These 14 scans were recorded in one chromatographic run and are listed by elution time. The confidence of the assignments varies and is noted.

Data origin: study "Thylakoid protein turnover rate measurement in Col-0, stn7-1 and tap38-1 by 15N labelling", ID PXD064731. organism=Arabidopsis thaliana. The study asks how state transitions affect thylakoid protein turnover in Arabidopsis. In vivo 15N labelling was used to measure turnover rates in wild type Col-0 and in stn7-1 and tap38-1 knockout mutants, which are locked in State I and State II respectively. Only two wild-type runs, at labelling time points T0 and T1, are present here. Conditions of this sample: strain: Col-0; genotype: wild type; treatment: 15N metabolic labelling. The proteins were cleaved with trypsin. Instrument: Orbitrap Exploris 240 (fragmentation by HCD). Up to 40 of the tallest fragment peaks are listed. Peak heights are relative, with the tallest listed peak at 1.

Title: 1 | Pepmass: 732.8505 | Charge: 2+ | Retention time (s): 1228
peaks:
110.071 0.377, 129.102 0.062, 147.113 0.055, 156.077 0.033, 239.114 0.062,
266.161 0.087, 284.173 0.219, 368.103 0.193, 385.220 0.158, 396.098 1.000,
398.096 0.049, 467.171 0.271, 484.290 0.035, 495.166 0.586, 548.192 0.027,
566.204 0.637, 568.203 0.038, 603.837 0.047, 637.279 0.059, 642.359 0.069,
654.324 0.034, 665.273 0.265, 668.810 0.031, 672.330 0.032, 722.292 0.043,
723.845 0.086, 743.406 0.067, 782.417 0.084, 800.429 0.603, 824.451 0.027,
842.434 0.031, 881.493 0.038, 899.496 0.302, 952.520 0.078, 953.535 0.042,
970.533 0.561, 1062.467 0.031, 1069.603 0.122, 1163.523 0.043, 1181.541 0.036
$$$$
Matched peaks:
110.071 Imm-H
129.102 y1-H2O
147.113 y1
239.114 internal TH
266.161 y2-H2O
284.173 y2
368.103 a3
385.220 y3
396.098 b3
467.171 a4
484.290 y4
495.166 b4
548.192 b5-H2O
566.204 b5
603.837 y12^2+
637.279 a6
642.359 y6
665.273 b6
722.292 b7
723.845 prec-H2O^2+
743.406 y7
782.417 y8-H2O
800.429 y8
881.493 y9-H2O
899.496 y9
952.520 y10-H2O
970.533 y10
1062.467 b11-H2O
1069.603 y11
1163.523 b12-H2O
Matches:
  C[+39.9949]DHVAVGTGTVTHK - moderate, 75%
  another sequence or form - very low, 25%

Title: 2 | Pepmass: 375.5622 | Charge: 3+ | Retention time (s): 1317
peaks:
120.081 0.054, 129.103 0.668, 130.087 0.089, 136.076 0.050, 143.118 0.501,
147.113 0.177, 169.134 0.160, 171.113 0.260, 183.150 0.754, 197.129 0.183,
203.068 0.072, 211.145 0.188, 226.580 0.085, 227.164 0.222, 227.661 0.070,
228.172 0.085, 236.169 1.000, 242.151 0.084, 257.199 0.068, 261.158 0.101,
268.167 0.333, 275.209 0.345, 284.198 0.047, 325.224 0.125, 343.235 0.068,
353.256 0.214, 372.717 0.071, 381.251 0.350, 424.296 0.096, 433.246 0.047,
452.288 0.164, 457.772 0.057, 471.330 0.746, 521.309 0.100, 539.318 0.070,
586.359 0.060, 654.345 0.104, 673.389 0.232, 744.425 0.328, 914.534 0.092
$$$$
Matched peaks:
129.103 y1-H2O
130.087 y1-NH3
143.118 internal LG-CO
147.113 y1
169.134 internal PV-CO
171.113 internal LG
183.150 a2
197.129 internal PV
203.068 internal SD
211.145 b2
228.172 internal VK
236.169 y4^2+
242.151 internal GLA
257.199 y2-H2O
268.167 b3
275.209 y2
284.198 internal LGL
325.224 internal PVK
353.256 a4
372.717 y7^2+
381.251 b4
424.296 a5
452.288 b5
457.772 y9^2+
471.330 y4
521.309 b6-H2O
539.318 b6
586.359 y5
654.345 b7
673.389 y6
744.425 y7
914.534 y9
Matches:
  PLGLASDPVKK - very high, 99%
Calculated mass: 1123.6601 Da
Explained intensity: 92%
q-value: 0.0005
Residues whose order the peaks leave open: P1-L2, P8-V9

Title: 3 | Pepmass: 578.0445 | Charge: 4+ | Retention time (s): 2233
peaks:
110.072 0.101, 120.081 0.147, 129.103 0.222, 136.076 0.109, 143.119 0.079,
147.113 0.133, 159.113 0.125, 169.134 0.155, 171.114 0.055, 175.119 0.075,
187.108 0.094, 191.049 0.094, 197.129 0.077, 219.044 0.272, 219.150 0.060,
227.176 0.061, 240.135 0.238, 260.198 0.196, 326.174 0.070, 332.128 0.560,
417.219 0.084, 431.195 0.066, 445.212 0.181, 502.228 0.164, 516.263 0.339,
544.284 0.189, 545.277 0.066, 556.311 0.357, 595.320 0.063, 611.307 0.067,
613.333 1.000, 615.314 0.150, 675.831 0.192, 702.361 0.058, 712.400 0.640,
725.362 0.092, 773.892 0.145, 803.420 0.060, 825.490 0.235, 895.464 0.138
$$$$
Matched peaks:
110.072 Imm-H
175.119 y1
502.228 b4
615.314 b5
702.361 y6
803.420 y7
895.464 y17-NH3^2+
Matches:
  RTDELVDGPNASHITPMALDR as its M+1 isotope - moderate, 75%
  another sequence or form - very low, 25%

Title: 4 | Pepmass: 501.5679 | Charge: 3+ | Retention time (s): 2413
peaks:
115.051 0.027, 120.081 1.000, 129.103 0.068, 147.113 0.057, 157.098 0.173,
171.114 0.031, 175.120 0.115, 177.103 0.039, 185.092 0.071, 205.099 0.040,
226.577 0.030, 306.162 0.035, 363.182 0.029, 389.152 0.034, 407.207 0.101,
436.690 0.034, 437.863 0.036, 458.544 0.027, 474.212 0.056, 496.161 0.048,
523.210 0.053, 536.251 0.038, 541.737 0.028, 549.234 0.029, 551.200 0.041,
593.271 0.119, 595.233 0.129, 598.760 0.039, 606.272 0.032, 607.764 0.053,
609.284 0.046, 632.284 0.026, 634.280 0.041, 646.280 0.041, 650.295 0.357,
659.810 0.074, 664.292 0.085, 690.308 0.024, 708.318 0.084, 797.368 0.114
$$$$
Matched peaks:
115.051 internal GG
120.081 Imm-F
157.098 a2
175.120 y1
177.103 internal FG-CO
185.092 b2
205.099 internal FG
306.162 y2
407.207 y3
536.251 y4
593.271 y5
609.284 y11^2+
632.284 y6-H2O
650.295 y6
659.810 y12^2+
797.368 y7
Matches:
  SPTGEVIFGGETMR + a sodium ion in place of a proton (+21.982 Da) (site open) - high, 90%

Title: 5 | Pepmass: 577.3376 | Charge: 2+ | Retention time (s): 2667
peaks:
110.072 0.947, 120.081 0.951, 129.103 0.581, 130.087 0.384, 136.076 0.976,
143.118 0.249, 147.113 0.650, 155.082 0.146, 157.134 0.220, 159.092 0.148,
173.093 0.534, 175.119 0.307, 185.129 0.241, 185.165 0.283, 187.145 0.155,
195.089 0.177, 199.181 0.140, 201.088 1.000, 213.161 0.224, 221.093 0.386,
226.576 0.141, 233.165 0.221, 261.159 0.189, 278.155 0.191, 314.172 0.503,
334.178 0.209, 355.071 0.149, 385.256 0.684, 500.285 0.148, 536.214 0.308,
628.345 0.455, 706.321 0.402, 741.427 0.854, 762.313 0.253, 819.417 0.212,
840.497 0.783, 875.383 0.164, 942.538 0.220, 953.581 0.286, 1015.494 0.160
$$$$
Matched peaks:
173.093 a2
175.119 y1
201.088 b2
314.172 b3
385.256 y3
500.285 y4
628.345 y5
741.427 y6
840.497 y7
953.581 y8
Matches:
  AEIVLQDPLR - very high, 99%
Calculated mass: 1152.6503 Da
Explained intensity: 36%
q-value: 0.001
Residues whose order the peaks leave open: A1-E2, P8-L9

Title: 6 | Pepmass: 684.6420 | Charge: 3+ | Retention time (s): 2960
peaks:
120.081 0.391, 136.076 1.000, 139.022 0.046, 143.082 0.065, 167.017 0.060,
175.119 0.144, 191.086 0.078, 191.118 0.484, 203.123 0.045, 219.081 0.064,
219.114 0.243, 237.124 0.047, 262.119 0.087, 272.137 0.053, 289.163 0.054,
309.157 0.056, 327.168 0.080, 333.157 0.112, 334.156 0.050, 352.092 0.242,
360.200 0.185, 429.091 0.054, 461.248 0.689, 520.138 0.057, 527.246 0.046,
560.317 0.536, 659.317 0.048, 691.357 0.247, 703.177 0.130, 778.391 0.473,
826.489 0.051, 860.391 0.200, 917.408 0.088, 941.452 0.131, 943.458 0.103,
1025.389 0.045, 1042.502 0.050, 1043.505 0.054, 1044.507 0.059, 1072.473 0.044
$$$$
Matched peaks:
120.081 Imm-F
136.076 Imm-Y
175.119 y1
191.086 internal SM-CO
191.118 a2
219.081 internal SM
219.114 b2
262.119 internal FN
272.137 y2-NH3
289.163 y2
309.157 internal PTQ-H2O
327.168 internal PTQ
333.157 b3
360.200 y3
461.248 y4
560.317 y5
659.317 b6
691.357 y6
778.391 y7
860.391 y15^2+
917.408 y16^2+
941.452 y8
1042.502 y9
1043.505 y9 iso1
1044.507 y9 iso2
Matches:
  AFNPTQAEETYSMVTANR with a sodium ion in place of a proton (+21.982 Da); the site is not settled - high, 90%

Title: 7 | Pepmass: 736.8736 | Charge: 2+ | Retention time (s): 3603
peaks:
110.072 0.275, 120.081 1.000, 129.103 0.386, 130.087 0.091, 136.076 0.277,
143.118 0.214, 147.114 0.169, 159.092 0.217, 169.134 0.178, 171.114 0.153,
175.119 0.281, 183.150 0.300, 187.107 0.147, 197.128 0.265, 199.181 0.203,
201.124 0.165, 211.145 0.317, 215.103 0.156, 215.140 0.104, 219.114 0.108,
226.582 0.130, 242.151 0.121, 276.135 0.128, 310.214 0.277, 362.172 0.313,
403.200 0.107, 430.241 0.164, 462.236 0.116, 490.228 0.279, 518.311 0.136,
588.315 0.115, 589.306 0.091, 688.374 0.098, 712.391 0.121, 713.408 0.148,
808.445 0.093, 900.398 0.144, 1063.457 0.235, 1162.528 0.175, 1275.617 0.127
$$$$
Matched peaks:
129.103 y1-H2O
130.087 y1-NH3
136.076 Imm-Y
147.114 y1
159.092 Imm-W
169.134 a2
197.128 b2
310.214 b3
900.398 y7
1063.457 y8
1162.528 y9
1275.617 y10
Matches:
  VPLVYWDYSAMK as its M+1 isotope - high, 90%
Calculated mass: 1470.7217 Da
Explained intensity: 31%
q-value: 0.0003
Residues whose order the peaks leave open: V1-P2, W6-M11

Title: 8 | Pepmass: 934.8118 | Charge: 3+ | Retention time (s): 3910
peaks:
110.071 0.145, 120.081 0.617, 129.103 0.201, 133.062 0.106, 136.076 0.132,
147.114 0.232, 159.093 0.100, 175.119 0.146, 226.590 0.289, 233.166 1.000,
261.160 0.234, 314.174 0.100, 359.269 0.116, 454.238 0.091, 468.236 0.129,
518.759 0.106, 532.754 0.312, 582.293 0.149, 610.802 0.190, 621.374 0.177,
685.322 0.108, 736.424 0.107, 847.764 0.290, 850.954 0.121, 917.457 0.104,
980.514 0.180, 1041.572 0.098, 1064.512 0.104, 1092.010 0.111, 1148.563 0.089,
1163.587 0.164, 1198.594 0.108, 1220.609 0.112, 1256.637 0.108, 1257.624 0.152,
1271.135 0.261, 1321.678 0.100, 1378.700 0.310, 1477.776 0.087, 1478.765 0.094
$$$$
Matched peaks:
110.071 Imm-H
120.081 Imm-F
129.103 y1-H2O
136.076 Imm-Y
147.114 y1
233.166 a2
261.160 b2
359.269 y3
685.322 internal PTEKND
736.424 y6
847.764 y22^3+
1163.587 y20-NH3^2+
1271.135 y22^2+
1321.678 y11
1378.700 y12
1477.776 y13
Matches:
  FIPTEKNDIHEVGPMEEVVYDLVK as its M+1 isotope - high, 90%
Calculated mass: 2800.3993 Da
Explained intensity: 56%
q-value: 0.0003
Residues whose order the peaks leave open: F1-I2, P3-E11, P14-V18, V19-D21, L22-V23

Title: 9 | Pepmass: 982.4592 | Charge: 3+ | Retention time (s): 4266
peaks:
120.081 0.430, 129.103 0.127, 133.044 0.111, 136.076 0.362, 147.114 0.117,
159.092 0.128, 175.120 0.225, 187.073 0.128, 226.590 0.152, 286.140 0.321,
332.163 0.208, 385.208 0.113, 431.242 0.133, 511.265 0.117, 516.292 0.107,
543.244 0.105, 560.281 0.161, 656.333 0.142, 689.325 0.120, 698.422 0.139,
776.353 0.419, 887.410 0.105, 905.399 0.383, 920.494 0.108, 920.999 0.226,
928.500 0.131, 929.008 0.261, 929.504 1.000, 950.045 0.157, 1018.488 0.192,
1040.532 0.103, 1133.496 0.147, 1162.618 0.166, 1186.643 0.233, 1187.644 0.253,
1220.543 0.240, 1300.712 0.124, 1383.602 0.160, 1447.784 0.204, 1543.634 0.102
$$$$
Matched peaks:
120.081 Imm-F
133.044 Imm-C(cam)
136.076 Imm-Y
175.120 y1
187.073 b2
286.140 b3
385.208 b4
431.242 y3
543.244 y4-NH3
560.281 y4
689.325 y5
776.353 y6
905.399 y7
1018.488 y8
1040.532 b10
1133.496 y9
1220.543 y10
1383.602 y11
1543.634 y12
Matches:
  EGVVPTTNEITFLC[+57.0215]YSDLESEEQQR as its M+1 isotope - very high, 98%
Calculated mass: 2943.3444 Da
Explained intensity: 48%
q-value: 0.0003
Residues whose order the peaks leave open: E1-G2, P5-I10, T11-L13

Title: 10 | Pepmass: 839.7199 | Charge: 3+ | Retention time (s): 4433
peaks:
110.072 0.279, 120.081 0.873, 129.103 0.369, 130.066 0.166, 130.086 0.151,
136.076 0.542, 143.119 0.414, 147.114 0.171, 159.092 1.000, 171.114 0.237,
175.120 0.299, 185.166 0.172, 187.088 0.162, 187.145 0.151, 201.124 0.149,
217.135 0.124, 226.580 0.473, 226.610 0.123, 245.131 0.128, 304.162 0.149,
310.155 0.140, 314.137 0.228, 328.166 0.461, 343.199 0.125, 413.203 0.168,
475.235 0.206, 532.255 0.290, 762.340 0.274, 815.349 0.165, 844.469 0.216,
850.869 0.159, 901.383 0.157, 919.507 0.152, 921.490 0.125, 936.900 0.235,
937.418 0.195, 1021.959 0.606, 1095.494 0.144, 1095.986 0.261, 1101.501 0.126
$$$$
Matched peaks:
110.072 Imm-H
120.081 Imm-F
143.119 internal GI-CO
159.092 Imm-W
171.114 internal GI
175.120 y1
304.162 y2
310.155 b2-H2O
328.166 b2
343.199 internal GIAT
475.235 b3
532.255 b4
815.349 y13^2+
850.869 y14^2+
901.383 y15^2+
936.900 y16^2+
1021.959 y18^2+
1095.494 y19^2+
1095.986 y19^2+ iso1
1101.501 y9
Matches:
  [+27.9949]-IWFGIATAHDFESHDDITEER - moderate, 80%
  another sequence or form - very low, 20%

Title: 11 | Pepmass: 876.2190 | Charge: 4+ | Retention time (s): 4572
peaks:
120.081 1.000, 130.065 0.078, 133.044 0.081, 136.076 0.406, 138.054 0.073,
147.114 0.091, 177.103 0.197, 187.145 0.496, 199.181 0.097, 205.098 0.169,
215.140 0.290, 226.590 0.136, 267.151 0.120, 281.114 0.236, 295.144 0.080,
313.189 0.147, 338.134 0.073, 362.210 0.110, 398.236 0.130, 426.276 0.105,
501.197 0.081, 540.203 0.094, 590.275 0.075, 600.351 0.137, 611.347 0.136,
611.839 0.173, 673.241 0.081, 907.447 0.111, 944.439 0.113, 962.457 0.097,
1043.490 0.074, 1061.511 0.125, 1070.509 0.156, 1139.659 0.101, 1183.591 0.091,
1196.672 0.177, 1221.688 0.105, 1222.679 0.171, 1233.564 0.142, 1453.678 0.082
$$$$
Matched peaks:
120.081 Imm-F
133.044 Imm-C(cam)
147.114 y1
187.145 a2
215.140 b2
362.210 b3
611.347 y10^2+
1221.688 y10
Matches:
  TLFFLSDDSTLRPVAIELTC[+57.0215]PPNINKPQWK as its M+1 isotope - low, 50%
  another sequence or form - low, 50%

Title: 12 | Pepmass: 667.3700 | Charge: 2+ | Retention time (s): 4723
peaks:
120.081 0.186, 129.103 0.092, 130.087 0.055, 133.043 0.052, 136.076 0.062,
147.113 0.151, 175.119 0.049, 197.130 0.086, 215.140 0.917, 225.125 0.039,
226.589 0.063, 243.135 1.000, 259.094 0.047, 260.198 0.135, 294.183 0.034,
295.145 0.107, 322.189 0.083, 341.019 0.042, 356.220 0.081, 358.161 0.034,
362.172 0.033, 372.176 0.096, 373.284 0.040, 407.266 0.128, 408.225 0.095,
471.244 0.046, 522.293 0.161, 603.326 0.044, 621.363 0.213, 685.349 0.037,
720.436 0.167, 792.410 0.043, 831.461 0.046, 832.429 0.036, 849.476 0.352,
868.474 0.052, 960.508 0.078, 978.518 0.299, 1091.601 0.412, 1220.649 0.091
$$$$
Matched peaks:
120.081 Imm-F
129.103 y1-H2O
130.087 y1-NH3
147.113 y1
215.140 a2
225.125 b2-H2O
243.135 b2
259.094 internal Q[+0.9840]E
260.198 y2
356.220 b3
358.161 internal Q[+0.9840]EV
362.172 internal VDF
372.176 internal ELQ[+0.9840]
407.266 y3
471.244 internal LQ[+0.9840]EV
522.293 y4
621.363 y5
720.436 y6
831.461 y7-H2O
849.476 y7
960.508 y8-H2O
978.518 y8
1091.601 y9
1220.649 y10
Matches:
  LELQ[+0.9840]EVVDFLK - very high, 99%
Calculated mass: 1332.7177 Da
Explained intensity: 84%
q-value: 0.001
Residues whose order the peaks leave open: none

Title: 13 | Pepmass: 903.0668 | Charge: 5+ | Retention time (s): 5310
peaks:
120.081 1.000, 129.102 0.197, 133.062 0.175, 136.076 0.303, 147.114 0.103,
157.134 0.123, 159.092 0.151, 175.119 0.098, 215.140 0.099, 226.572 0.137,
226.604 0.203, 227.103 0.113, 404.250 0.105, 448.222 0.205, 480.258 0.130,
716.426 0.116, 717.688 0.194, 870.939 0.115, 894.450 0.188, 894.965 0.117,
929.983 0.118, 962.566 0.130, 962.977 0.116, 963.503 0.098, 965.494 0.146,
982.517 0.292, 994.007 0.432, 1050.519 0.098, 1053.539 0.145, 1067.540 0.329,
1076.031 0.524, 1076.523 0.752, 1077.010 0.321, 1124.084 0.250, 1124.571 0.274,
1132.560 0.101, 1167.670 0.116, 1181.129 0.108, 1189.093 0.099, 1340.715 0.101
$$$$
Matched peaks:
120.081 Imm-F
129.102 y1-H2O
136.076 Imm-Y
147.114 y1
159.092 Imm-W
227.103 internal PE
480.258 y3
717.688 y19^3+
894.450 b15^2+
929.983 b16^2+
962.977 y17^2+
965.494 b17^2+
994.007 b18^2+
1067.540 b19^2+
1076.031 y19^2+
1076.523 y19^2+ iso1
1124.084 b20^2+
1132.560 y20^2+
1189.093 y21^2+
Matches:
  YQAFELIHARWAMLGAAGFIIPEALNKYGANC[+57.0215]GPEAVWFK as its M+1 isotope - high, 90%
Calculated mass: 4509.2555 Da
Explained intensity: 62%
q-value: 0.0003
Residues whose order the peaks leave open: Y1-G15, P22-E23, A24-V37, W38-F39

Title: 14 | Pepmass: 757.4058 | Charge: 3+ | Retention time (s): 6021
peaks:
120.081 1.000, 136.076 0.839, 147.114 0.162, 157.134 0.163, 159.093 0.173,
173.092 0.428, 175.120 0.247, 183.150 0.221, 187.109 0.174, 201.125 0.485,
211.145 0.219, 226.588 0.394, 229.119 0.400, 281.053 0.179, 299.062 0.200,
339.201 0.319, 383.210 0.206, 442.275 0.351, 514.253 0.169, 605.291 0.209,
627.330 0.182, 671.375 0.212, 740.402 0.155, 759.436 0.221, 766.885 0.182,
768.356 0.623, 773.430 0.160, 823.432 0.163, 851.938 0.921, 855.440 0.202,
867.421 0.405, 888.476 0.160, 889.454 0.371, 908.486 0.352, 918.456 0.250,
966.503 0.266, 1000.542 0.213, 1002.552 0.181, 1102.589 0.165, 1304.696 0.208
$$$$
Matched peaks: no ion series assigned
Matches: unknown